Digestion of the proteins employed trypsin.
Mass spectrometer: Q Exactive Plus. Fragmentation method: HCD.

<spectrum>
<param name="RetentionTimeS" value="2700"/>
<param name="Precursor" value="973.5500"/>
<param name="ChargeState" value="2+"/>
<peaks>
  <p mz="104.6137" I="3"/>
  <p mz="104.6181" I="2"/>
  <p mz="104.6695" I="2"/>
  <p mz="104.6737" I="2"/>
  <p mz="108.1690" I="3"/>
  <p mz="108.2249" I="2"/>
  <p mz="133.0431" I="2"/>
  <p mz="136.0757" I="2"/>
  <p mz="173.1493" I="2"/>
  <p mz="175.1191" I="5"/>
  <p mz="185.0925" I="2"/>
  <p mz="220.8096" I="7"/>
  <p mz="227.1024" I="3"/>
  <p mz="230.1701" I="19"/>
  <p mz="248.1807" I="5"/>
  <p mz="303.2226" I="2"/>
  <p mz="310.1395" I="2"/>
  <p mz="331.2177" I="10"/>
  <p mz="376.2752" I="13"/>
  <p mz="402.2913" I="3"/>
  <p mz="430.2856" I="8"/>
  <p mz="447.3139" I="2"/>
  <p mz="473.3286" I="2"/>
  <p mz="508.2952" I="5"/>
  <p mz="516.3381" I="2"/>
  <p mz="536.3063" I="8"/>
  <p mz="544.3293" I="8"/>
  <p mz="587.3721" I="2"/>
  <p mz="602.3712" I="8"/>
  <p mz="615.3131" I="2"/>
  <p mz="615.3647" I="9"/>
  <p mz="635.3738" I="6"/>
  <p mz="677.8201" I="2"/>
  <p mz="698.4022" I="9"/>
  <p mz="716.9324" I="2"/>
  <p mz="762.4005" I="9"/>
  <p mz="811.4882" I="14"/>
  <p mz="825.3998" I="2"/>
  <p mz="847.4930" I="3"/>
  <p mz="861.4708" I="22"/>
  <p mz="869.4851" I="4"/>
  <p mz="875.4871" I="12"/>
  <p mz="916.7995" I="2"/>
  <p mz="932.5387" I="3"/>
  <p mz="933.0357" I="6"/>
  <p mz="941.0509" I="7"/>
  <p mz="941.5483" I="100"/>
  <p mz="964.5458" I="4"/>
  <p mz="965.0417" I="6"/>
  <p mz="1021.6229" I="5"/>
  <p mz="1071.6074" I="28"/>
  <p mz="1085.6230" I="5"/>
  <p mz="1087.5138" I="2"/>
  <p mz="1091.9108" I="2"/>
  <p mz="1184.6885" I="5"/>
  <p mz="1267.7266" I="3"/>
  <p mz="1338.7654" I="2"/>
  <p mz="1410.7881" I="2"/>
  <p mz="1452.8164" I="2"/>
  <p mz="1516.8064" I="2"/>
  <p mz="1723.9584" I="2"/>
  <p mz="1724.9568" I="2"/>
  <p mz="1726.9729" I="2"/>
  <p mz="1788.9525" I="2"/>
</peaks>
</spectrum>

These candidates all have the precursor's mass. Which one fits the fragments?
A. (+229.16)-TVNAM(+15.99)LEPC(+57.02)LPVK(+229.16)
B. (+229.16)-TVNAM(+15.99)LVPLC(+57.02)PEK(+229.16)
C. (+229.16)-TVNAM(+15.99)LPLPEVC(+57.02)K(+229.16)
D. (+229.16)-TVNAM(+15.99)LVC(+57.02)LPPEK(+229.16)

C - (+229.16)-TVNAM(+15.99)LPLPEVC(+57.02)K(+229.16).

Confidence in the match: 99%
Fragment matches: 376.2752 (y1); 536.3063 (y2); 635.3738 (y3); 861.4708 (y5); 1071.6074 (y7); 1184.6885 (y8); 1516.8064 (y11); 331.2177 (b1); 430.2856 (b2); 544.3293 (b3); 615.3647 (b4); 762.4005 (b5); 875.4871 (b6); 1085.6230 (b8); 1410.7881 (b11); 1267.7266 (y9-CH4SO); 1338.7654 (y10-CH4SO); 1452.8164 (y11-CH4SO); 698.4022 (b5-CH4SO); 811.4882 (b6-CH4SO); 1021.6229 (b8-CH4SO); 303.2226 (a1); 402.2913 (a2); 516.3381 (a3); 587.3721 (a4); 847.4930 (a6); 941.5483 (parent-CH4SO++); 964.5458 (parent-H2O++); 965.0417 (parent-NH3++); 133.0431 (C(cam) immonium); 230.1701 (tag ion)